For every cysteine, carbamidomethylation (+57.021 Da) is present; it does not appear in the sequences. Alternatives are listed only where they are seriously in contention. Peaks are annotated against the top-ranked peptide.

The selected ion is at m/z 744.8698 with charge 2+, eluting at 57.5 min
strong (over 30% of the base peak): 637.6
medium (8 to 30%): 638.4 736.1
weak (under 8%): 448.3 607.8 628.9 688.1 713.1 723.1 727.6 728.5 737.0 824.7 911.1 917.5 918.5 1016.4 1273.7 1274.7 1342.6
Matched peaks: y4 at 448.3, y8 at 917.5, y11 at 1273.7, y11^2 at 637.6, y12^2 at 688.1, b12 at 1342.6, precursor-18^2 at 736.1, y8+i at 918.5, y11+i at 1274.7
Best hit: NTPCVNNQLMAVK [very strong, 99%]
Modifications: only the fixed ones; Molecular formula: C61H105N19O20S2; Monoisotopic mass: 1487.7225 Da; Precursor mass error: +1.7 ppm; Matched intensity: 82%; Backbone bonds with an ion: 5 of 12; Measured neutral mass: 1487.725 Da

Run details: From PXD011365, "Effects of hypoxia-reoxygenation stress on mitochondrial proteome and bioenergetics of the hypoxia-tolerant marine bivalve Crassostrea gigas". The sample was prepared from Magallana gigas. Experimental condition: material: gill mitochondria; extract: phosphoprotein-enriched mitochondrial proteins. The digest was prepared with trypsin. Fragmentation type: CID. Fragments were measured at unit resolution, so match them within 0.5 m/z.